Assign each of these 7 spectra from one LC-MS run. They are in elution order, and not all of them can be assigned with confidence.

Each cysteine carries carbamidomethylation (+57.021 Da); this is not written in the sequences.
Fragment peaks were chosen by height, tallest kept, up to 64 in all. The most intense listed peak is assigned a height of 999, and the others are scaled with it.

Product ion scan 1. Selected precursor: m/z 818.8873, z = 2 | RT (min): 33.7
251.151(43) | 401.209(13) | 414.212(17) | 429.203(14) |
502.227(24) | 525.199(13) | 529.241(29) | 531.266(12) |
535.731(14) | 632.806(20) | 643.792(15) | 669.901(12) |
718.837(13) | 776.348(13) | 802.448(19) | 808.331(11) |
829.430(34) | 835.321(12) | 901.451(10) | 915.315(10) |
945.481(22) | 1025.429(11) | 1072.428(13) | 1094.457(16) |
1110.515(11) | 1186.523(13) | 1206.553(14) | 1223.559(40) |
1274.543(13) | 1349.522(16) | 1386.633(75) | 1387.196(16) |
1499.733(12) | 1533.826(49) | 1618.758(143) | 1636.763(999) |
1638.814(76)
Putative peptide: HLYDYTYETYIR
Estimated probability: 0.90
Modified residues: none; Formula: C77H105N17O23
Annotation:
251.151(43) b2 | 401.209(13) unknown | 414.212(17) b3 | 429.203(14) unknown |
502.227(24) unknown | 525.199(13) unknown | 529.241(29) b4 | 531.266(12) unknown |
535.731(14) unknown | 632.806(20) unknown | 643.792(15) unknown | 669.901(12) unknown |
718.837(13) unknown | 776.348(13) unknown | 802.448(19) unknown | 808.331(11) unknown |
829.430(34) unknown | 835.321(12) unknown | 901.451(10) unknown | 915.315(10) unknown |
945.481(22) y7 | 1025.429(11) unknown | 1072.428(13) unknown | 1094.457(16) unknown |
1110.515(11) unknown | 1186.523(13) b9 | 1206.553(14) y9-17 | 1223.559(40) y9 |
1274.543(13) unknown | 1349.522(16) unknown | 1386.633(75) y10 | 1387.196(16) unknown |
1499.733(12) y11 | 1533.826(49) unknown | 1618.758(143) unknown | 1636.763(999) precursor |
1638.814(76) unknown

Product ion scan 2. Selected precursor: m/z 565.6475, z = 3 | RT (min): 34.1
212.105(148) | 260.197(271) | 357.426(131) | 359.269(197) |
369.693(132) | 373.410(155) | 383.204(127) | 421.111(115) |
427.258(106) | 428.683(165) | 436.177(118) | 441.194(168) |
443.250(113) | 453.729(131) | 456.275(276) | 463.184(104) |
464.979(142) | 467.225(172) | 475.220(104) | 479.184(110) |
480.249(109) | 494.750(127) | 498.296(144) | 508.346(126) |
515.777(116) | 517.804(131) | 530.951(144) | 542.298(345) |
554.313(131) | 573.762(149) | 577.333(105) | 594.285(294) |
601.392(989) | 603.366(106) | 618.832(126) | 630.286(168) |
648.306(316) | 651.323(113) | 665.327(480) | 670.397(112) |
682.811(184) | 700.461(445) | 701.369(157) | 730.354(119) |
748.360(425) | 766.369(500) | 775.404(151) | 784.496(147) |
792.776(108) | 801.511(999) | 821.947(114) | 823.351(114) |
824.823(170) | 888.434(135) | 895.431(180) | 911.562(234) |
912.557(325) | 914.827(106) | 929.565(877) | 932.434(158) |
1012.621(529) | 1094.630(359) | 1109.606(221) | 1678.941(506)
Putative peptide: KTSYNATQTVEIVLK
Estimated probability: 0.99
Modified residues: none; Formula: C75H127N19O25; From protein: DUF541 domain-containing protein (SAMN05444388_11433, A0A1M6XYU0)
Annotation:
212.105(148) unknown | 260.197(271) y2 | 357.426(131) unknown | 359.269(197) y3 |
369.693(132) unknown | 373.410(155) unknown | 383.204(127) unknown | 421.111(115) unknown |
427.258(106) unknown | 428.683(165) unknown | 436.177(118) unknown | 441.194(168) unknown |
443.250(113) internal TVEI | 453.729(131) unknown | 456.275(276) y8-18^2+ | 463.184(104) unknown |
464.979(142) unknown | 467.225(172) unknown | 475.220(104) unknown | 479.184(110) unknown |
480.249(109) b4 | 494.750(127) unknown | 498.296(144) unknown | 508.346(126) unknown |
515.777(116) unknown | 517.804(131) unknown | 530.951(144) unknown | 542.298(345) unknown |
554.313(131) unknown | 573.762(149) unknown | 577.333(105) unknown | 594.285(294) b5 |
601.392(989) y5 | 603.366(106) unknown | 618.832(126) unknown | 630.286(168) unknown |
648.306(316) b6-17 | 651.323(113) unknown | 665.327(480) b6 | 670.397(112) unknown |
682.811(184) unknown | 700.461(445) y6 | 701.369(157) unknown | 730.354(119) unknown |
748.360(425) b7-18 | 766.369(500) b7 | 775.404(151) y14-17^2+ | 784.496(147) y7-17 |
792.776(108) unknown | 801.511(999) y7 | 821.947(114) unknown | 823.351(114) unknown |
824.823(170) unknown | 888.434(135) unknown | 895.431(180) unknown | 911.562(234) y8-18 |
912.557(325) y8-17 | 914.827(106) unknown | 929.565(877) y8 | 932.434(158) unknown |
1012.621(529) y9-18 | 1094.630(359) unknown | 1109.606(221) unknown | 1678.941(506) unknown

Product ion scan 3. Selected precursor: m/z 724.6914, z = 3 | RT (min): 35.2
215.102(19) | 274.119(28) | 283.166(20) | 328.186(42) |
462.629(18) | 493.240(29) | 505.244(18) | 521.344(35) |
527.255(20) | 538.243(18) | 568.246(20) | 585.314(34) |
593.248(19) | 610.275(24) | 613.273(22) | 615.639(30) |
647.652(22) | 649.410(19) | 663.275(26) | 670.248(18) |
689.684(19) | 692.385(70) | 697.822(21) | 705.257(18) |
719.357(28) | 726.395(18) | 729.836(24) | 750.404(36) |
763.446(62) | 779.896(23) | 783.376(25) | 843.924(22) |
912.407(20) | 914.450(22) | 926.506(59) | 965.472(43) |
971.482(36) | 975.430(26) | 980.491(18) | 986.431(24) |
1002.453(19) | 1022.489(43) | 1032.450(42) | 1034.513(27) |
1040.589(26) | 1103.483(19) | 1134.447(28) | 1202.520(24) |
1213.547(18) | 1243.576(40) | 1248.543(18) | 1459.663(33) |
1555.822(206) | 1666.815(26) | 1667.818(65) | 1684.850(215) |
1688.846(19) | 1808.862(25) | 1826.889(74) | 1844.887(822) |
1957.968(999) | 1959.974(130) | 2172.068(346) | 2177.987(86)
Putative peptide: DVLCEGDDKTLYNQVFKK
Estimated probability: 0.99
Modified residues: only the fixed ones; Formula: C95H150N24O32S; From protein: Lysine--tRNA ligase (lysS, A0A1M6S5N8)
Annotation:
215.102(19) b2 | 274.119(28) unknown | 283.166(20) unknown | 328.186(42) b3 |
462.629(18) unknown | 493.240(29) unknown | 505.244(18) internal YNQV | 521.344(35) y4 |
527.255(20) unknown | 538.243(18) unknown | 568.246(20) unknown | 585.314(34) unknown |
593.248(19) unknown | 610.275(24) unknown | 613.273(22) unknown | 615.639(30) unknown |
647.652(22) unknown | 649.410(19) y5 | 663.275(26) unknown | 670.248(18) unknown |
689.684(19) unknown | 692.385(70) y11^2+ | 697.822(21) unknown | 705.257(18) unknown |
719.357(28) unknown | 726.395(18) unknown | 729.836(24) unknown | 750.404(36) unknown |
763.446(62) y6 | 779.896(23) unknown | 783.376(25) unknown | 843.924(22) unknown |
912.407(20) unknown | 914.450(22) unknown | 926.506(59) y7 | 965.472(43) unknown |
971.482(36) unknown | 975.430(26) unknown | 980.491(18) unknown | 986.431(24) unknown |
1002.453(19) unknown | 1022.489(43) unknown | 1032.450(42) unknown | 1034.513(27) unknown |
1040.589(26) unknown | 1103.483(19) unknown | 1134.447(28) unknown | 1202.520(24) unknown |
1213.547(18) unknown | 1243.576(40) unknown | 1248.543(18) unknown | 1459.663(33) unknown |
1555.822(206) y13 | 1666.815(26) unknown | 1667.818(65) y14-17 | 1684.850(215) y14 |
1688.846(19) unknown | 1808.862(25) unknown | 1826.889(74) y15-18 | 1844.887(822) y15 |
1957.968(999) y16 | 1959.974(130) unknown | 2172.068(346) precursor | 2177.987(86) unknown

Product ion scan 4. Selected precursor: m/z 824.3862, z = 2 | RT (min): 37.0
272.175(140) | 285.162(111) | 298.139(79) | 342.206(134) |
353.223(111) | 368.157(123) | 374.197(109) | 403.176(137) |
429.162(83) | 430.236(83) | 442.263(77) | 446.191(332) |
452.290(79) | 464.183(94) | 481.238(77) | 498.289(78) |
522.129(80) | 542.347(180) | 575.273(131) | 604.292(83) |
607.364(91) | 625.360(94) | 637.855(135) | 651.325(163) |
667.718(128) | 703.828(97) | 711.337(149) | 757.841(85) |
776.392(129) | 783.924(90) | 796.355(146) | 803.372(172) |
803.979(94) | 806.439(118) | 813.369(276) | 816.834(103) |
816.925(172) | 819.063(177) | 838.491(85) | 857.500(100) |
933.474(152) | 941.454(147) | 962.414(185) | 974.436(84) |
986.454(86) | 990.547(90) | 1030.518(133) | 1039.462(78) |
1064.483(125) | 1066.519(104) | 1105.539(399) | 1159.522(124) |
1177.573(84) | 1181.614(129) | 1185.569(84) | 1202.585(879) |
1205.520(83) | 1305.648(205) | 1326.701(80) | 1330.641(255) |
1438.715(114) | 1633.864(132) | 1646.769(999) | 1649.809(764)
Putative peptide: WMQPGDEAFTNVPR
Estimated probability: 0.90
Modified residues: none; Formula: C73H106N20O22S; From protein: SusC/RagA family TonB-linked outer membrane protein (BKM63_11210, A0A1J7BU03)
Annotation:
272.175(140) y2 | 285.162(111) unknown | 298.139(79) unknown | 342.206(134) unknown |
353.223(111) unknown | 368.157(123) unknown | 374.197(109) unknown | 403.176(137) unknown |
429.162(83) b3-17 | 430.236(83) unknown | 442.263(77) unknown | 446.191(332) b3 |
452.290(79) unknown | 464.183(94) unknown | 481.238(77) unknown | 498.289(78) unknown |
522.129(80) unknown | 542.347(180) unknown | 575.273(131) unknown | 604.292(83) unknown |
607.364(91) unknown | 625.360(94) unknown | 637.855(135) unknown | 651.325(163) unknown |
667.718(128) unknown | 703.828(97) unknown | 711.337(149) unknown | 757.841(85) unknown |
776.392(129) unknown | 783.924(90) unknown | 796.355(146) unknown | 803.372(172) unknown |
803.979(94) unknown | 806.439(118) unknown | 813.369(276) unknown | 816.834(103) unknown |
816.925(172) unknown | 819.063(177) unknown | 838.491(85) unknown | 857.500(100) unknown |
933.474(152) y8 | 941.454(147) unknown | 962.414(185) unknown | 974.436(84) unknown |
986.454(86) unknown | 990.547(90) unknown | 1030.518(133) y9-18 | 1039.462(78) unknown |
1064.483(125) unknown | 1066.519(104) unknown | 1105.539(399) y10 | 1159.522(124) unknown |
1177.573(84) unknown | 1181.614(129) unknown | 1185.569(84) y11-17 | 1202.585(879) y11 |
1205.520(83) unknown | 1305.648(205) unknown | 1326.701(80) unknown | 1330.641(255) y12 |
1438.715(114) unknown | 1633.864(132) unknown | 1646.769(999) unknown | 1649.809(764) unknown

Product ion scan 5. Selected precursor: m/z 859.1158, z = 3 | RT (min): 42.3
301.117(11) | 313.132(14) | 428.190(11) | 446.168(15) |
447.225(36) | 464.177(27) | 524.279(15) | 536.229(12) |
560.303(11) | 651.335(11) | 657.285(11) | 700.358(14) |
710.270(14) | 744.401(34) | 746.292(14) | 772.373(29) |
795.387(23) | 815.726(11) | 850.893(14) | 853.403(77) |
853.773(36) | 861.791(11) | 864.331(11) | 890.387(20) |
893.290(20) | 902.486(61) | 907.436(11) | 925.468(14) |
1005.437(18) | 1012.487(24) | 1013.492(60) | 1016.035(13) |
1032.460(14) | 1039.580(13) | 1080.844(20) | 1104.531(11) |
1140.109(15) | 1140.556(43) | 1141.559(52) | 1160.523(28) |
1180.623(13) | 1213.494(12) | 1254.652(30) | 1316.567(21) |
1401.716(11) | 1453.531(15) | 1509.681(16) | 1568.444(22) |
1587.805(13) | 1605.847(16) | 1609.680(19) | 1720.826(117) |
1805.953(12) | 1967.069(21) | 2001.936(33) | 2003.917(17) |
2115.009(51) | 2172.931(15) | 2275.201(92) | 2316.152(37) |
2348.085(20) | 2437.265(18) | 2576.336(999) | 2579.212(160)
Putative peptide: HYLMNIPTNDIDLYKAQGVELK
Estimated probability: 0.60
Annotation:
301.117(11) unknown | 313.132(14) unknown | 428.190(11) unknown | 446.168(15) unknown |
447.225(36) unknown | 464.177(27) unknown | 524.279(15) unknown | 536.229(12) unknown |
560.303(11) unknown | 651.335(11) unknown | 657.285(11) unknown | 700.358(14) unknown |
710.270(14) unknown | 744.401(34) unknown | 746.292(14) unknown | 772.373(29) b6 |
795.387(23) unknown | 815.726(11) unknown | 850.893(14) unknown | 853.403(77) unknown |
853.773(36) unknown | 861.791(11) unknown | 864.331(11) unknown | 890.387(20) unknown |
893.290(20) unknown | 902.486(61) y16^2+ | 907.436(11) b15-18^2+ | 925.468(14) unknown |
1005.437(18) unknown | 1012.487(24) unknown | 1013.492(60) unknown | 1016.035(13) y18^2+ |
1032.460(14) unknown | 1039.580(13) unknown | 1080.844(20) unknown | 1104.531(11) unknown |
1140.109(15) unknown | 1140.556(43) unknown | 1141.559(52) unknown | 1160.523(28) unknown |
1180.623(13) unknown | 1213.494(12) unknown | 1254.652(30) unknown | 1316.567(21) unknown |
1401.716(11) unknown | 1453.531(15) unknown | 1509.681(16) unknown | 1568.444(22) unknown |
1587.805(13) unknown | 1605.847(16) y14 | 1609.680(19) unknown | 1720.826(117) unknown |
1805.953(12) unknown | 1967.069(21) unknown | 2001.936(33) unknown | 2003.917(17) unknown |
2115.009(51) unknown | 2172.931(15) unknown | 2275.201(92) y20 | 2316.152(37) b20 |
2348.085(20) unknown | 2437.265(18) unknown | 2576.336(999) unknown | 2579.212(160) unknown

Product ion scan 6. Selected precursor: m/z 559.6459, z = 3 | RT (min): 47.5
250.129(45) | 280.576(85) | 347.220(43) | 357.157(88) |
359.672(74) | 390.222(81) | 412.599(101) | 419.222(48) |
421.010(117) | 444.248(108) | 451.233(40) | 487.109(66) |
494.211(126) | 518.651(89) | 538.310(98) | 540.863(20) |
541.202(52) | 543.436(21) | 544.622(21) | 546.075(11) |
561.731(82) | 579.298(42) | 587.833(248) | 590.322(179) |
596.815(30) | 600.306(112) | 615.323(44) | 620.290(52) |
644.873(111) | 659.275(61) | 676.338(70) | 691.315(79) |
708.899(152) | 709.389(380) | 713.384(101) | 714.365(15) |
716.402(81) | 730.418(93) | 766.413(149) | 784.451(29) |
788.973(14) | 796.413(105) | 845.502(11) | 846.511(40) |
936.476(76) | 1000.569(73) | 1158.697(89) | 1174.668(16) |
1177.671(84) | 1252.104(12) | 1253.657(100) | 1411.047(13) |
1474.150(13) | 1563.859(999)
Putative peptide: LFEITDLNRPFALK
Estimated probability: 0.85
Modified residues: none; Formula: C79H125N19O21; From protein: Methyltransferase FkbM family (Fjoh_0324, A5FN58)
Annotation:
250.129(45) unknown | 280.576(85) unknown | 347.220(43) unknown | 357.157(88) unknown |
359.672(74) unknown | 390.222(81) unknown | 412.599(101) unknown | 419.222(48) unknown |
421.010(117) unknown | 444.248(108) unknown | 451.233(40) unknown | 487.109(66) unknown |
494.211(126) unknown | 518.651(89) unknown | 538.310(98) unknown | 540.863(20) unknown |
541.202(52) unknown | 543.436(21) unknown | 544.622(21) unknown | 546.075(11) unknown |
561.731(82) unknown | 579.298(42) unknown | 587.833(248) y10^2+ | 590.322(179) unknown |
596.815(30) unknown | 600.306(112) unknown | 615.323(44) unknown | 620.290(52) unknown |
644.873(111) unknown | 659.275(61) unknown | 676.338(70) unknown | 691.315(79) unknown |
708.899(152) y12^2+ | 709.389(380) b12^2+ | 713.384(101) unknown | 714.365(15) unknown |
716.402(81) unknown | 730.418(93) unknown | 766.413(149) unknown | 784.451(29) unknown |
788.973(14) unknown | 796.413(105) unknown | 845.502(11) y7 | 846.511(40) unknown |
936.476(76) unknown | 1000.569(73) unknown | 1158.697(89) unknown | 1174.668(16) y10 |
1177.671(84) unknown | 1252.104(12) unknown | 1253.657(100) unknown | 1411.047(13) unknown |
1474.150(13) unknown | 1563.859(999) y13

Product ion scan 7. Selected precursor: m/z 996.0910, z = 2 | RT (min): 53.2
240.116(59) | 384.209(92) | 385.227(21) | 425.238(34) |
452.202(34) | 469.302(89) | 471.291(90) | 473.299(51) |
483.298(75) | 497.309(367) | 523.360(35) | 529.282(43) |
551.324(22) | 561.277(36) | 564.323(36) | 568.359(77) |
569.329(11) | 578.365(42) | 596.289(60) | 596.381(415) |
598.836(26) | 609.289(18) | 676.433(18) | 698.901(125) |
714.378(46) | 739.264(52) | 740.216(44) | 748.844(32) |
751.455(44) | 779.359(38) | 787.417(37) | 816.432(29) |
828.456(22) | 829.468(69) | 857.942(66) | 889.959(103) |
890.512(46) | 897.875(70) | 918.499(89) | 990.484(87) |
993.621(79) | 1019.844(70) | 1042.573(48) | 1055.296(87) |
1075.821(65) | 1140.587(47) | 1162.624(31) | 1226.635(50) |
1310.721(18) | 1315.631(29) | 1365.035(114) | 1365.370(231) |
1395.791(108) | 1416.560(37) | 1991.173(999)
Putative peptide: VLGGGIVPGSLTLLGGEPGIGK
Estimated probability: 0.60
Annotation:
240.116(59) unknown | 384.209(92) unknown | 385.227(21) unknown | 425.238(34) unknown |
452.202(34) unknown | 469.302(89) unknown | 471.291(90) y5 | 473.299(51) unknown |
483.298(75) unknown | 497.309(367) b6 | 523.360(35) unknown | 529.282(43) unknown |
551.324(22) unknown | 561.277(36) unknown | 564.323(36) unknown | 568.359(77) unknown |
569.329(11) y12-17^2+ | 578.365(42) b7-18 | 596.289(60) unknown | 596.381(415) b7 |
598.836(26) unknown | 609.289(18) unknown | 676.433(18) unknown | 698.901(125) unknown |
714.378(46) y8 | 739.264(52) unknown | 740.216(44) unknown | 748.844(32) unknown |
751.455(44) unknown | 779.359(38) unknown | 787.417(37) unknown | 816.432(29) unknown |
828.456(22) unknown | 829.468(69) unknown | 857.942(66) unknown | 889.959(103) unknown |
890.512(46) unknown | 897.875(70) unknown | 918.499(89) unknown | 990.484(87) unknown |
993.621(79) unknown | 1019.844(70) unknown | 1042.573(48) unknown | 1055.296(87) unknown |
1075.821(65) unknown | 1140.587(47) unknown | 1162.624(31) unknown | 1226.635(50) unknown |
1310.721(18) unknown | 1315.631(29) unknown | 1365.035(114) unknown | 1365.370(231) unknown |
1395.791(108) y15 | 1416.560(37) unknown | 1991.173(999) unknown

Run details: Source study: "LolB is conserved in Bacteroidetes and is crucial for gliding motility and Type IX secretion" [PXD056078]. Sample organism: Flavobacterium johnsoniae. Digestion was done with trypsin. The mass spectrometer used for acquisition was timsTOF Pro.